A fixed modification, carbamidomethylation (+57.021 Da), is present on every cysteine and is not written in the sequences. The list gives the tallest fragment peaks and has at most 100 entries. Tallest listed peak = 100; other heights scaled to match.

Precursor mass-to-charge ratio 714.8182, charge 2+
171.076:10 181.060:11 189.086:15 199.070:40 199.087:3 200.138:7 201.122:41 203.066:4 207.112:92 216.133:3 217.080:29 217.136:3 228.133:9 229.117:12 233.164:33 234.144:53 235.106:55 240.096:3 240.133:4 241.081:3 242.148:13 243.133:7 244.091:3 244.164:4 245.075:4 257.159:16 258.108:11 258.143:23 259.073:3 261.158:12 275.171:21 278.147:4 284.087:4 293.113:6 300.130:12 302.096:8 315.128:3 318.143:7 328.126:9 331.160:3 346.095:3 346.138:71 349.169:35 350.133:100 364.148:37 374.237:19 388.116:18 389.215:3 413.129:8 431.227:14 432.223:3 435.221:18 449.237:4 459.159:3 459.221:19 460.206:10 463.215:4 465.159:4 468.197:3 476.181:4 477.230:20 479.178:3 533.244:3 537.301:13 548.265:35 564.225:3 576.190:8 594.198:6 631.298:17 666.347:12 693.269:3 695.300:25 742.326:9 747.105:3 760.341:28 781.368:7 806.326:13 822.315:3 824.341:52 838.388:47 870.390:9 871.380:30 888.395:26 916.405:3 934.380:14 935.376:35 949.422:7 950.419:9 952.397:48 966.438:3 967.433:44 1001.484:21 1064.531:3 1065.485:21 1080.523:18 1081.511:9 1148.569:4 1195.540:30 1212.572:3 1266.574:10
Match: ESFLQEM[Oxidation]AQDSK
Certainty: almost certain
Alternative assignments: none
Modified residues: oxidation on M7 | Precursor mass error: -1.4 ppm | Intensity explained: 41% | Bond coverage: 9 of 11 | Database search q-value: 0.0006 | Observed mass: 1427.622 Da
Ions assigned:
  346.138 b3-H2O
  234.144 y2
  824.341 y7
  952.397 b8
  199.070 b2-H2O
  364.148 b3
  548.265 y5
  935.376 b8-NH3
  349.169 y3
  217.080 b2
  760.341 y7-CH4SO
  888.395 y8-CH4SO
  695.300 y6
  1065.485 y9
  1001.484 y9-CH4SO
  477.230 b4
  459.221 b4-H2O
  631.298 y6-CH4SO
  189.086 a2
  806.326 y7-H2O
  460.206 y4-NH3
  449.237 a4
  476.181 QEM[Oxidation]A internal
  389.215 FLQ internal
  315.128 AQD internal
  331.160 y3-H2O
  216.133 y2-H2O
  533.244 y9++

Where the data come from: The digest was prepared with trypsin. Instrument: Q Exactive.